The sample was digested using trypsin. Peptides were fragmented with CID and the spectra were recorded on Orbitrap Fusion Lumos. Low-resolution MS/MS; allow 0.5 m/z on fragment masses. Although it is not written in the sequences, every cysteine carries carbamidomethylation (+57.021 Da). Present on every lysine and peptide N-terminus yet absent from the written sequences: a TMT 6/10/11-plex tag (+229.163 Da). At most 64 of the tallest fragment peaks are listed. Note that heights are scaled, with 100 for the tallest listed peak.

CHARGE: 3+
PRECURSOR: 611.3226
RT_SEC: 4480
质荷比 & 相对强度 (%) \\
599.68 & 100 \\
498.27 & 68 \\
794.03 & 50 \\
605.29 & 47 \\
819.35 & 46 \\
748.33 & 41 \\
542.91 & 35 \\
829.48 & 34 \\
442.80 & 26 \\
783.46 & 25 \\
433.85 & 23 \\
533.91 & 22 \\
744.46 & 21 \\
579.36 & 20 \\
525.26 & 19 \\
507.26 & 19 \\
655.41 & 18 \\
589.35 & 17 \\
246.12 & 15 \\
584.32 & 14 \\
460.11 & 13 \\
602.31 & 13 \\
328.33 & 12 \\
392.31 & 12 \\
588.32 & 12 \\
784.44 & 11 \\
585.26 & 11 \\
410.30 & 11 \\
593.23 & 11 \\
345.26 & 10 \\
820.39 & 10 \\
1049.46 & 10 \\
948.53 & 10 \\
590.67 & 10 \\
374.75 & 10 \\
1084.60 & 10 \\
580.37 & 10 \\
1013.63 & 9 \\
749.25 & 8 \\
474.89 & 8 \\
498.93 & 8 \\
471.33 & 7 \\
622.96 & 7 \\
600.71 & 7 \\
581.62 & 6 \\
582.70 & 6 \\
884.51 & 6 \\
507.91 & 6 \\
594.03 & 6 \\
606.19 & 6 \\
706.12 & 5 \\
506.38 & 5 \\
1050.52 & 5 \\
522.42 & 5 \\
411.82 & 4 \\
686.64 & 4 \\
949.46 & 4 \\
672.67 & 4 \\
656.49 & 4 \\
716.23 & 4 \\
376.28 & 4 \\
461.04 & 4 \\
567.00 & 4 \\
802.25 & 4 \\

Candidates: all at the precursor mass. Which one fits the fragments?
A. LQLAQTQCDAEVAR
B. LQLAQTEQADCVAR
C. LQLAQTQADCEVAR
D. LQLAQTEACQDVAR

Candidate D: LQLAQTEACQDVAR. For the b and y ions, the match counts are 14 for A, 15 for B, 16 for C and 20 for D.

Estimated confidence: high
Assigned peaks: 246.12 (y(2)) | 345.26 (y(3)) | 374.75 (y(6)(2+)) | 410.30 (y(7)(2+)) | 442.80 (b(6)(2+)) | 460.11 (y(4)) | 461.04 (y(4) 13C) | 471.33 (b(2)) | 474.89 (y(8)(2+)) | 498.27 (b(7)-H2O(2+)) | 507.26 (b(7)(2+)) | 525.26 (y(9)(2+)) | 533.91 (b(8)-H2O(2+)) | 542.91 (b(8)(2+)) | 584.32 (b(3)) | 588.32 (y(5)) | 589.35 (y(10)(2+)) | 605.29 (parent-H2O(3+)) | 622.96 (b(9)(2+)) | 655.41 (b(4)) | 656.49 (b(4) 13C) | 744.46 (b(11)(2+)) | 748.33 (y(6)) | 749.25 (y(6) 13C) | 783.46 (b(5)) | 784.44 (b(5) 13C) | 794.03 (b(12)(2+)) | 819.35 (y(7)) | 820.39 (y(7) 13C) | 829.48 (b(13)(2+)) | 884.51 (b(6)) | 948.53 (y(8)) | 949.46 (y(8) 13C) | 1013.63 (b(7)) | 1049.46 (y(9)) | 1050.52 (y(9) 13C) | 1084.60 (b(8))